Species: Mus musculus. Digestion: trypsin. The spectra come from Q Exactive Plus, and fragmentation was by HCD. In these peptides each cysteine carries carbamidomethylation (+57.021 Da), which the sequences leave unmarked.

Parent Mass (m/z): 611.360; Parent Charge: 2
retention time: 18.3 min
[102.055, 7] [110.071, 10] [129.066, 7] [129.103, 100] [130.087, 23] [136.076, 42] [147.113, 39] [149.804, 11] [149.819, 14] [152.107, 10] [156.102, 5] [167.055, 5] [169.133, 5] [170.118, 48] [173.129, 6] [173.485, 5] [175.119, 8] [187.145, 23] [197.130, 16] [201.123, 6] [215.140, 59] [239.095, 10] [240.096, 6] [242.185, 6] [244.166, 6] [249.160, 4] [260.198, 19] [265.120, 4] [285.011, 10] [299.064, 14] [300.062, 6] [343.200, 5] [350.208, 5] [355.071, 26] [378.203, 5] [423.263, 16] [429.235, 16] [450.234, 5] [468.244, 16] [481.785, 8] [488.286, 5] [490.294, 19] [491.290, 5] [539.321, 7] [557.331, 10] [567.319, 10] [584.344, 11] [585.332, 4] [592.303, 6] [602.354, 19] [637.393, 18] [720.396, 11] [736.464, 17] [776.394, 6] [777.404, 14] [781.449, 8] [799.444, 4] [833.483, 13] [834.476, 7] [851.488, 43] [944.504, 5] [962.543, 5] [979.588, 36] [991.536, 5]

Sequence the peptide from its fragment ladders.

The neutral mass is 1220.705 Da for the 2+ precursor at m/z 611.360.

y series (read from the C-terminus; start 19.018, water plus a proton):
y1 147.113: +128.095 = K
y2 260.198: +113.085 = L/I
y3 423.263: +163.065 = Y
y(n) 637.393: +214.130 = possibly L/I + T (order not shown)
y(n) 736.464: +99.071 = V
y(n) 851.488: +115.024 = D
y(n) 979.588: +128.100 = K
From the final y ion to the full peptide (MH+): 242.12 = possibly E + L/I, or K + N (order not shown)

b series read N-terminus first; origin at a proton (1.007):
b(n) 585.332: +584.325 = a stretch of undetermined residues
b(n) 799.444: +214.112 = possibly D + V, or L/I + T (order not shown)
MH+ - H2O - last b ion: 404.26 = a stretch of undetermined residues

What the steps support is {242.12}KDV{214.112}YLK; they leave the rest open. Read L as L or I.

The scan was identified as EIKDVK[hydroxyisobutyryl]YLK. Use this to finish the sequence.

EI weighs 242.127, for the gap of 242.12.
K[hydroxyisobutyryl] weighs 214.132, for the gap of 214.112.
Calculated mass 1220.702 Da; observed 1220.705 Da.

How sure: probable, 90%
Annotated peaks: 147.113: y1, 260.198: y2, 423.263: y3, 637.393: y4, 736.464: y5, 851.488: y6, 979.588: y7, 490.294: y7++, 585.332: b5, 799.444: b6, 129.103: y1-H2O, 130.087: y1-NH3, 242.185: y2-H2O, 833.483: y6-H2O, 834.476: y6-NH3, 962.543: y7-NH3, 481.785: y7-NH3++, 468.244: b4-H2O, 567.319: b5-H2O, 781.449: b6-H2O, 944.504: b7-H2O, 102.055: a1, 215.140: a2, 557.331: a5, 602.354: prec-H2O++, 343.200: KDV internal, 350.208: K[hydroxyisobutyryl]Y-CO internal, 378.203: K[hydroxyisobutyryl]Y internal, 429.235: DVK[hydroxyisobutyryl] internal, 491.290: K[hydroxyisobutyryl]YL internal, 592.303: DVK[hydroxyisobutyryl]Y internal, 136.076: Imm-Y